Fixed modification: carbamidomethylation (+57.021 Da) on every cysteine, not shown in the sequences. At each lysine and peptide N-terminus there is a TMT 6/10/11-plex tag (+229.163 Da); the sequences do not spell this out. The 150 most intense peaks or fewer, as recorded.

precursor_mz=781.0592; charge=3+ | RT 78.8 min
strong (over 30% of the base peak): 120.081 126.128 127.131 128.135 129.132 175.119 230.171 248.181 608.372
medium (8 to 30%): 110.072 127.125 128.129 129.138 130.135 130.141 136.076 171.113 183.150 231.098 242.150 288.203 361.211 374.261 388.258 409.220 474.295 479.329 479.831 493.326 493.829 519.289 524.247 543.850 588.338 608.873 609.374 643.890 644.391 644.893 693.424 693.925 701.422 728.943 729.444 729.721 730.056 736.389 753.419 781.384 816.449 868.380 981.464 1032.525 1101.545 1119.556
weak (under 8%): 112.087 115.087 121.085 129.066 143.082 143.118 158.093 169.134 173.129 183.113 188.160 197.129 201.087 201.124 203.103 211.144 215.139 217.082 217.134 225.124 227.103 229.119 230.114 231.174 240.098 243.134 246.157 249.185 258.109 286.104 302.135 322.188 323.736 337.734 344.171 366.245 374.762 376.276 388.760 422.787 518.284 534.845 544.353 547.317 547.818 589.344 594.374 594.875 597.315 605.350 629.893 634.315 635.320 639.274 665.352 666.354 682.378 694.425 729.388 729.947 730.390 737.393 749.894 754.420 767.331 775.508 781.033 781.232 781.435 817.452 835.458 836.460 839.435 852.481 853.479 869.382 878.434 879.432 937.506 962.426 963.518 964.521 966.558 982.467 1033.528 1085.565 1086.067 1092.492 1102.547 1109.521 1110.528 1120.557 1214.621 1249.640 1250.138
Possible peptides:
1. MLNLDTDSIQLTQDDYAR [99%]
Modifications: only the fixed ones; Calculated monoisotopic mass: 2340.1470 Da; Matched intensity: 46%; Bond coverage: 16 of 17; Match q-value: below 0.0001; Measured neutral mass: 2340.156 Da; Order not fixed by the main ion series: T6-D7
Labelled peaks:
* 112.087 = immonium R-NH3
* 126.128 = reporter
* 127.125 = reporter
* 127.131 = reporter
* 128.129 = reporter
* 128.135 = reporter
* 129.132 = reporter
* 129.138 = reporter
* 130.135 = reporter
* 130.141 = reporter
* 136.076 = immonium Y
* 158.093 = y_1-NH3
* 175.119 = y_1
* 230.171 = cleaved tag
* 231.174 = cleaved tag isotope
* 246.157 = y_2
* 361.211 = b_1
* 409.220 = y_3
* 474.295 = b_2
* 524.247 = y_4
* 588.338 = b_3
* 589.344 = b_3 isotope
* 639.274 = y_5
* 701.422 = b_4
* 767.331 = y_6
* 816.449 = b_5
* 817.452 = b_5 isotope
* 868.380 = y_7
* 869.382 = y_7 isotope
* 981.464 = y_8
* 982.467 = y_8 isotope
* 1032.525 = b_7
* 1033.528 = b_7 isotope
* 1092.492 = y_9-NH3
* 1101.545 = b_8-H2O
* 1102.547 = b_8-H2O isotope
* 1109.521 = y_9
* 1110.528 = y_9 isotope
* 1119.556 = b_8
* 1120.557 = b_8 isotope
* 1214.621 = b_9-H2O

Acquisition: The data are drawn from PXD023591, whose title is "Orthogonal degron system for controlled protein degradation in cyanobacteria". The sample was obtained from Synechococcus elongatus PCC 7942 = FACHB-805. The study installs and optimizes an orthogonal degron system for inducible, controlled protein degradation in the cyanobacterium Synechococcus elongatus PCC 7942. Proteome-wide effects were assessed by TMT-labelled quantitative proteomics comparing uninduced cultures with cultures induced for 2 h and 4 h, three replicates each, all multiplexed in one run. Conditions of this sample: strain: PCC 7942; method: TMT labelling, nanoLC-MS/MS Q Exactive HF-X, HCD DDA; mixed conditions: uninduced, 2 h induced, 4 h induced degron system (3 replicates each). The proteins had been digested by trypsin.